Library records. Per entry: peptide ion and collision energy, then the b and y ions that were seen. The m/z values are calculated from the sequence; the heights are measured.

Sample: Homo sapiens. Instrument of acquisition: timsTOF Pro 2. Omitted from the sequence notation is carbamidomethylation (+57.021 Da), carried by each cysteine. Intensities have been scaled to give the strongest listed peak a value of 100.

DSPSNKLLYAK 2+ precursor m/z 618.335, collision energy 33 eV
381.213	100	y3
494.297	86	y4
501.194	47	b5
735.476	56	y6
742.373	94	b7
849.519	77	y7
855.457	66	b8
936.551	52	y8
1018.520	55	b9
1033.604	80	y9
1089.557	89	b10

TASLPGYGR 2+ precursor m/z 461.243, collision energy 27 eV
260.124	12	b3
373.208	7	b4
395.204	1	y3
452.225	5	y4
470.261	6	b5
527.282	5	b6
549.278	100	y5
662.362	16	y6
749.394	25	y7
820.431	9	y8

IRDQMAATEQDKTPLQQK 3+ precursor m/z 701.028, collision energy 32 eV
385.219	28	b3
393.700	66	b7²⁺
543.301	75	y9²⁺
607.822	49	y10²⁺
613.367	39	y5
630.288	51	b11²⁺
694.335	89	b12²⁺
714.414	100	y6
715.356	71	b6
786.393	49	b7
793.386	28	b14²⁺
913.957	50	b16²⁺
916.446	41	y16²⁺
957.536	78	y8
1085.595	25	y9
1259.568	22	b11

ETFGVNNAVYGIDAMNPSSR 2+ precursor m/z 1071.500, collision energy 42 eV
446.236	50	y4
534.256	100	b5
560.279	100	y5
691.319	32	y6
762.342	13	b7
762.356	31	y7
877.383	12	y8
1047.489	43	y10
1309.620	31	y12

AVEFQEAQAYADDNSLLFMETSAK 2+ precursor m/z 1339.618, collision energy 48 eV
218.150	65	y2
305.182	75	y3
406.230	24	y4
535.272	69	y5
575.282	12	b5
666.313	53	y6
704.325	60	b6
775.362	100	b7
813.381	59	y7
903.421	44	b8
926.465	26	y8
974.458	71	b9
1126.581	20	y10
1137.521	64	b10
1208.558	55	b11
1323.585	36	b12
1470.678	31	y13
1541.715	51	y14

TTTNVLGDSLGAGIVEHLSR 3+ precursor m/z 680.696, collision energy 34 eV
203.103	7	b2
262.151	5	y2
370.706	18	y6²⁺
375.235	12	y3
418.193	17	b4
455.759	13	y8²⁺
491.277	17	y9²⁺
512.294	22	y4
517.262	33	b5
519.788	25	y10²⁺
576.330	16	y11²⁺
619.846	22	y12²⁺
630.346	5	b6
641.337	26	y5
677.360	34	y13²⁺
687.367	13	b7
705.870	63	y14²⁺
740.405	54	y6
762.412	100	y15²⁺
802.394	15	b8
811.947	39	y16²⁺
853.489	20	y7
868.968	15	y17²⁺
889.426	10	b9
889.968	9	b18²⁺
910.510	10	y8
919.492	46	y18²⁺
981.548	11	y9
1038.569	27	y10
1151.653	9	y11
1187.590	10	b13
1238.685	9	y12
1300.674	5	b14
1410.734	9	y14

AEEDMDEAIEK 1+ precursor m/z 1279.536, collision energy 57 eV
460.277	51	y4
576.197	61	b5
589.319	58	y5
691.224	32	b6
704.346	34	y6
820.267	100	b7
835.387	68	y7
891.304	73	b8
950.414	30	y8
1004.388	53	b9
1079.456	43	y9
1133.430	59	b10

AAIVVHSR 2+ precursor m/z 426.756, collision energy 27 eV
256.166	65	b3
262.151	28	y2
355.234	11	b4
399.210	67	y3
498.278	76	y4
591.361	16	b6
597.347	100	y5
710.431	65	y6
781.468	32	y7

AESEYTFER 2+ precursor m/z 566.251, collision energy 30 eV
201.087	10	b2
288.119	12	b3
304.162	11	y2
417.162	13	b4
451.230	14	y3
552.278	54	y4
580.225	4	b5
681.273	9	b6
715.341	51	y5
844.384	19	y6
931.416	100	y7
957.384	5	b8
1060.458	5	y8

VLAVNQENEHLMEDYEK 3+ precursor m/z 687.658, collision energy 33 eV
213.160	6	b2
276.155	4	y2
284.197	18	b3
383.265	1	b4
439.219	7	y3
497.308	4	b5
532.740	2	y8²⁺
554.246	2	y4
567.781	2	b10²⁺
597.261	2	y9²⁺
624.323	4	b11²⁺
625.367	5	b6
654.282	6	y10²⁺
683.288	3	y5
718.804	9	y11²⁺
754.409	1	b7
782.833	3	y12²⁺
811.878	3	b14²⁺
814.329	13	y6
839.854	46	y13²⁺
868.452	1	b8
889.388	38	y14²⁺
924.907	100	y15²⁺
927.413	2	y7
957.931	2	b16²⁺
981.449	12	y16²⁺
1064.472	2	y8
1134.554	1	b10
1193.514	3	y9
1307.557	1	y10
1436.600	4	y11
1678.701	1	y13

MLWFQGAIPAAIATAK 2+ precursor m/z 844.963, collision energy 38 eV
245.132	30	b2
319.198	13	y3
390.235	15	y4
431.211	28	b3
503.319	13	y5
574.356	7	y6
578.280	81	b4
645.393	20	y7
706.338	54	b5
742.446	79	y8
763.360	15	b6
834.397	17	b7
855.530	41	y9
926.567	15	y10
947.481	45	b8
983.588	100	y11
1111.647	19	y12
1115.571	7	b10
1258.715	7	y13
1299.692	17	b12
1444.795	7	y14

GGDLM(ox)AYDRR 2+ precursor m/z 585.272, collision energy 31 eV
331.220	100	y2
343.161	36	b4
490.197	38	b5
561.234	35	b6
609.310	47	y4
680.347	69	y5
724.297	23	b7
827.383	51	y6
839.324	36	b8
995.425	35	b9

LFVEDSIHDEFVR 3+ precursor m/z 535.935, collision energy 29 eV
261.160	12	b2
274.187	13	y2
360.228	7	b3
401.696	15	y6²⁺
421.256	21	y3
458.238	8	y7²⁺
489.271	13	b4
501.754	17	y8²⁺
550.298	4	y4
559.267	26	y9²⁺
623.789	39	y10²⁺
665.325	26	y5
673.323	100	y11²⁺
746.857	68	y12²⁺
802.384	26	y6
804.414	7	b7
915.468	12	y7
1002.500	9	y8
1117.527	8	y9
1246.570	7	y10